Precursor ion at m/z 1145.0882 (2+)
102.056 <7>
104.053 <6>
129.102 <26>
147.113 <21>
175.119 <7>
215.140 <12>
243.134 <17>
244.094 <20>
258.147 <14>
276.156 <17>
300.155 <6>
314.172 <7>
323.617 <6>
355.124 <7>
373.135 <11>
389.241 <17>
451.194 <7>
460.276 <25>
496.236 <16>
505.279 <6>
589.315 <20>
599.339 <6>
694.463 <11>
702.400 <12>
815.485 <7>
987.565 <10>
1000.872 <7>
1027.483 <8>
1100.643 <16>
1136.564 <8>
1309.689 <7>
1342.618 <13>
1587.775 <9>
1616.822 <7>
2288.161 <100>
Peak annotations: y1 +K 147.113, y2 +E 276.156, y3 +L 389.241, y4 +A 460.276, y5 +E 589.315, y6 +I 702.400, y7 +L 815.485, y9 +TA 987.565, y10 +I 1100.643, y14 1616.822, b2 +EL 243.134, b3 +A 314.172, b15 1587.775, y1-H2O 129.102, y2-H2O 258.147, a1 102.056, a2 215.140, p-NH3++ 1136.564
Best match: ELASGSKEEEEITALIEALEK (confident)
Formula: C98H165N23O39 | Calculated monoisotopic mass: 2288.1635 Da | Mass error: -0.7 ppm | Explained intensity: 51% | Source protein: UPF0122 protein YlxM (ylxM, P37104) | Location: 88-108 | Precursor neutral mass: 2288.162 Da

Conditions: The origin of the sample is Bacillus subtilis subsp. subtilis str. 168. Experimental condition: strain: 168. The protease here was trypsin. Recorded on Q Exactive.